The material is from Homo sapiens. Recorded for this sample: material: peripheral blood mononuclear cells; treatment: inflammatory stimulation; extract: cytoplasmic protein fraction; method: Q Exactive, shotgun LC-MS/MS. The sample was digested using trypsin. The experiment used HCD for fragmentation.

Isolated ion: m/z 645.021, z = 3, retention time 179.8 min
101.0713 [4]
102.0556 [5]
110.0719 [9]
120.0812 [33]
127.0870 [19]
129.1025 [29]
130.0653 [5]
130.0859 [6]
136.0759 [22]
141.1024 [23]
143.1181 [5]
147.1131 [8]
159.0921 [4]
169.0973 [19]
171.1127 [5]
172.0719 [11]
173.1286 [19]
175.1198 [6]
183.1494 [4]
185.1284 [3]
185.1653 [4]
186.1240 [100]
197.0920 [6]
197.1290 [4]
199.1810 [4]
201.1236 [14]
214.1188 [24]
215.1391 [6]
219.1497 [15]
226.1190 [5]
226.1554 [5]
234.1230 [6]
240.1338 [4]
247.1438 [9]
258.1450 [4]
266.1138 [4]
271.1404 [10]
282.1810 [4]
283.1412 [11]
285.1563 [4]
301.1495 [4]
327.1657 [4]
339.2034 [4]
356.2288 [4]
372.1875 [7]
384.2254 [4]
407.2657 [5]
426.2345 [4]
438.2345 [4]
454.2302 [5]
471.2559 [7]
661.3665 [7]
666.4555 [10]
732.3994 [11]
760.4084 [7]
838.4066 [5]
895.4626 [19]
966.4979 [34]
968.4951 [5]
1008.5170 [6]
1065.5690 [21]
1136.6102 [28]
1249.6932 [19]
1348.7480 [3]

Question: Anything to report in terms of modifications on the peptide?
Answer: No.

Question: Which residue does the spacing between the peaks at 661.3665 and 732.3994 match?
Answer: The spacing of 71.0329 matches alanine (A), whose residue mass is 71.0371.

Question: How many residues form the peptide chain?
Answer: It has 18 residues.

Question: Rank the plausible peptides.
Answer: NVSLGNVLAVAYATQREK
Probability correct: 0.99

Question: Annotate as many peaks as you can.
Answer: 101.0713: Q immonium, 102.0556: E immonium, 129.1025: y1-H2O, 130.0859: y1-NH3, 136.0759: Y immonium, 143.1181: internal LG-CO, 147.1131: y1, 171.1127: internal LG, 172.0719: internal GN, 173.1286: internal SL-CO, 185.1284: internal LA, 186.1240: a2, 197.0920: b2-NH3, 201.1236: internal SL, 214.1188: b2, 258.1450: y2-H2O, 271.1404: internal GNV, 283.1412: b3-H2O, 285.1563: internal LGN, 301.1495: b3, 372.1875: internal SLGN, 384.2254: internal LGNV, 454.2302: b5-NH3, 471.2559: b5, 661.3665: y5, 732.3994: y6, 760.4084: y14++, 895.4626: y7, 966.4979: y8, 1065.5690: y9, 1136.6102: y10, 1249.6932: y11, 1348.7480: y12

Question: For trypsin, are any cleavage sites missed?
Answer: Missed sites: 1, after R16.